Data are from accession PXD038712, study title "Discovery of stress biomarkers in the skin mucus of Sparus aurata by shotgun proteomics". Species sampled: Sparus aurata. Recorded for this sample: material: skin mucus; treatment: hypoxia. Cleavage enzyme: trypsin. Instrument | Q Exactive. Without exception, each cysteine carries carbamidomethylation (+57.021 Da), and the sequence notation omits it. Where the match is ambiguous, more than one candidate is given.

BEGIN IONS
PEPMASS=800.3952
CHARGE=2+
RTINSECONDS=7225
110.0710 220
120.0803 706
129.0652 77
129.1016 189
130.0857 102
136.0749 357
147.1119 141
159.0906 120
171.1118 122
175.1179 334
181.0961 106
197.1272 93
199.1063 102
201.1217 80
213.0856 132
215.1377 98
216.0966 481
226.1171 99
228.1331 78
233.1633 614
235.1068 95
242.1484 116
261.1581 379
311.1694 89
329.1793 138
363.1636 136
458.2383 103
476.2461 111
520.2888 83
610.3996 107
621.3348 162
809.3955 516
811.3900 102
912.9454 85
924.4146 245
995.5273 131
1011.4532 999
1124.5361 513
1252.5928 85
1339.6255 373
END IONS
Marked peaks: y1+ = 175.12, y4+ = 520.29, y5+ = 621.33, y7+ = 809.40, y8+ = 924.41, y9+ = 1011.45, y10+ = 1124.54, y11+ = 1252.59, y12+ = 1339.63, b2+ = 261.16, b4+ = 476.25, b4-H2O+ = 458.24, a2+ = 233.16, internal TL-H2O = 197.13, internal LS = 201.12, internal TL = 215.14, internal SQ = 216.10, internal FS = 235.11, internal QL = 242.15, internal SQL-H2O = 311.17, internal SQL = 329.18, internal FSQ = 363.16, Imm-F = 120.08
Top candidate: IFSQLSDGMTMTLR [0.99]
Formula: C68H114N18O22S2
Calculated mass: 1598.7796 Da
Precursor mass error: -2.4 ppm
Explained intensity: 74%
Cleavages seen: 9 of 13
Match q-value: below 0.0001